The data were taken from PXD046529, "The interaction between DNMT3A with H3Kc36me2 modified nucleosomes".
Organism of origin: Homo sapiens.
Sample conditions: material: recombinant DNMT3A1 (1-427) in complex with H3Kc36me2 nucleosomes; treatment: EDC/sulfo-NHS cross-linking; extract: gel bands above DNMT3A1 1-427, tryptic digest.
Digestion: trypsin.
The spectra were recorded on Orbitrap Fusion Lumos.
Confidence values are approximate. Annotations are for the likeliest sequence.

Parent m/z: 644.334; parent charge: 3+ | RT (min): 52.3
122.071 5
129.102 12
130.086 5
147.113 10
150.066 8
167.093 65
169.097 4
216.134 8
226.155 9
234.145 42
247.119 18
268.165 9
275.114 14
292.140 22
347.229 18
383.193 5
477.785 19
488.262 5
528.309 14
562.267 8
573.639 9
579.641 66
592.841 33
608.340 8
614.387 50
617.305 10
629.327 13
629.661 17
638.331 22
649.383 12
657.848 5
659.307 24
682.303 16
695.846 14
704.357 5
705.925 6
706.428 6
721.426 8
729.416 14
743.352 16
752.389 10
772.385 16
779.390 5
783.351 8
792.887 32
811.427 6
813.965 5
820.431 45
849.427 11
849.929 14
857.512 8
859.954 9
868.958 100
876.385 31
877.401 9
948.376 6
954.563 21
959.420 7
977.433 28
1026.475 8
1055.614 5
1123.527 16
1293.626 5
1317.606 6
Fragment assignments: [(147.11, "y1 +K"), (234.15, "y2 +S"), (347.23, "y3 +I"), (614.39, "y6 +PAV"), (729.42, "y7 +D"), (857.51, "y8 +K"), (954.56, "y9 +P"), (477.79, "y9²⁺"), (1055.61, "y10 +T"), (528.31, "y10²⁺"), (657.85, "y13²⁺ +SGD"), (820.43, "y16²⁺ +PVE"), (868.96, "y17²⁺ +P"), (579.64, "y17³⁺"), (292.14, "b2 +H(cam)P"), (488.26, "b4 +PV"), (617.31, "b5 +E"), (876.39, "b8 +SGD"), (977.43, "b9 +T"), (1317.61, "b12 +PKD"), (659.31, "b12²⁺"), (743.35, "b14²⁺ +PA"), (792.89, "b15²⁺ +V"), (849.43, "b16²⁺ +I"), (129.10, "y1-H2O"), (130.09, "y1-NH3"), (216.13, "y2-H2O"), (811.43, "y16-H2O²⁺"), (859.95, "y17-H2O²⁺"), (959.42, "b9-H2O"), (167.09, "a1"), (638.33, "prec-H2O³⁺"), (169.10, "PA internal"), (226.16, "PK internal"), (268.17, "PAV internal"), (383.19, "DPAV internal"), (608.34, "PKDPAV internal"), (849.93, "b16²⁺+i")]
Match: H(cam)PPVESGDTPKDPAVISK
Estimated confidence: 85%
Theoretical neutral mass: 1929.9796 Da
Source protein: DNA (cytosine-5)-methyltransferase 3A (DNMT3A, Q9Y6K1)
Measured neutral mass: 1929.980 Da